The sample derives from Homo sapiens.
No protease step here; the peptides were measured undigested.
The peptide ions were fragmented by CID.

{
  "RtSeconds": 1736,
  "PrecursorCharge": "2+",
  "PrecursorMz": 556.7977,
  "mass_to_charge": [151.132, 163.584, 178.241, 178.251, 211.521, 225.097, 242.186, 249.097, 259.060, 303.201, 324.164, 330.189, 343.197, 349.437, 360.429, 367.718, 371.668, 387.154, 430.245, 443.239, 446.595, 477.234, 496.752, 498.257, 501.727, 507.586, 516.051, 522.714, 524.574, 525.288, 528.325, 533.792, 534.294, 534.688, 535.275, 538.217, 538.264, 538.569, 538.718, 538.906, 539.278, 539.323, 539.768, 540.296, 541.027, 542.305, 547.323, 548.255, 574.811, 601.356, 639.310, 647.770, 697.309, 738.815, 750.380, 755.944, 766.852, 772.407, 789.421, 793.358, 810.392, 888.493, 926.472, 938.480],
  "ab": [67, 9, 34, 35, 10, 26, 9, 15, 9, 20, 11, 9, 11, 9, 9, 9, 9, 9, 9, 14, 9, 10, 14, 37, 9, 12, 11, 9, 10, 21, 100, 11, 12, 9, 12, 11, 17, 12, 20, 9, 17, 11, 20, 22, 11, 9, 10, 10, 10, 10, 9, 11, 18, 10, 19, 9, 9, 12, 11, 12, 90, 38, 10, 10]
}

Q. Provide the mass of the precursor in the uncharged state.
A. Using (m/z − 1.00728) × 2, the mass is 1111.581 Da.

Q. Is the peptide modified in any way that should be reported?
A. None.

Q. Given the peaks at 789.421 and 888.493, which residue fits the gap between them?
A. Peak-to-peak difference 99.072; matches valine (V), residue mass 99.068.

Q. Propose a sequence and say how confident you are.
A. SHVQNMIKGV
Assignment confidence: near certain, 99%
Other possibilities: none

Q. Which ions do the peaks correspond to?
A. 225.10 [b2+]; 303.20 [y3+]; 324.16 [b3+]; 430.25 [internal MIKG]; 498.26 [b9++]; 547.32 [y5+]; 548.26 [b5-H2O+]; 697.31 [b6+]; 772.41 [y7-NH3+]; 789.42 [y7+]; 793.36 [b7-NH3+]; 810.39 [b7+]; 888.49 [y8+]; 938.48 [b8+]

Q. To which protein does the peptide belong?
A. Large ribosomal subunit protein uL6 (RPL9, P32969), residues 75 to 84.